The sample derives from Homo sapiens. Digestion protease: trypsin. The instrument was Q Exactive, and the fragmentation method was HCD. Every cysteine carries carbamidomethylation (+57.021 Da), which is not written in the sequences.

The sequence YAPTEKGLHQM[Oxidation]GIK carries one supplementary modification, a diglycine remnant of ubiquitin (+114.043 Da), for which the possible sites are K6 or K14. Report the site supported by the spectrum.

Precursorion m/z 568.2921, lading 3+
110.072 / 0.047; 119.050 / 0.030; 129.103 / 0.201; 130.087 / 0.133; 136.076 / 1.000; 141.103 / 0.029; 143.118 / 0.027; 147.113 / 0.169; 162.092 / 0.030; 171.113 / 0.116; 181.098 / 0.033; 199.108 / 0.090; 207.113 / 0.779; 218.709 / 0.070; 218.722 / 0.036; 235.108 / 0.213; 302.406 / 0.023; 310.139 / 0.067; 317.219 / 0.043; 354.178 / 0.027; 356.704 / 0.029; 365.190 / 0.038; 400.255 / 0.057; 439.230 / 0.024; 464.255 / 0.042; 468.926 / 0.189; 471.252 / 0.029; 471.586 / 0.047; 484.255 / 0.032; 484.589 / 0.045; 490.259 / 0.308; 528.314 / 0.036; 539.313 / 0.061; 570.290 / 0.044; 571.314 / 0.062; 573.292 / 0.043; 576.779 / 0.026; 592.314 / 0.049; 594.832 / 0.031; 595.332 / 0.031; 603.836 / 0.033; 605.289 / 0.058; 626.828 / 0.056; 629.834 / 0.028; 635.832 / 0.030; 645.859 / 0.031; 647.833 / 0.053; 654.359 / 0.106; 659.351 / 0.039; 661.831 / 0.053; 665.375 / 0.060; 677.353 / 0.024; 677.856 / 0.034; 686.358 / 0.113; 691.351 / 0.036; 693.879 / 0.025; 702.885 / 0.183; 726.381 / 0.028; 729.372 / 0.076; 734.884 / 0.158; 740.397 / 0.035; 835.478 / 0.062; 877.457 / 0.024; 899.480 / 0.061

The modification is located at K6, i.e. YAPTEK[GG]GLHQM[Oxidation]GIK. It is K6, and not K14, that fits y1 at 147.113, y6 at 729.372 and y8 at 899.480.

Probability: 99%
Assignments: 136.08 is Imm-Y | 207.11 is a2 | 490.26 is y12(3+) | 235.11 is b2 | 129.10 is y1-H2O | 702.89 is y12-CH4SO(2+) | 147.11 is y1 | 734.88 is y12(2+) | 130.09 is y1-NH3 | 171.11 is int. GL | 686.36 is y11(2+) | 654.36 is y11-CH4SO(2+) | 199.11 is int. PT | 729.37 is y6 | 571.31 is y9(2+) | 835.48 is y8-CH4SO | 899.48 is y8 | 539.31 is y9-CH4SO(2+) | 665.38 is y6-CH4SO | 400.26 is y4-CH4SO | 626.83 is y10-H2O(2+) | 592.31 is y5 | 110.07 is Imm-H | 570.29 is int. PTEK[GG] | 317.22 is y3 | 464.26 is y4 | 365.19 is y6(2+) | 528.31 is y5-CH4SO | 740.40 is int. PTEK[GG]GL | 677.86 is y11-H2O(2+)+i | 181.10 is int. PT-H2O | 603.84 is y10-CH4SO(2+) | 635.83 is y10(2+) | 143.12 is int. GL-CO | 677.35 is y11-H2O(2+)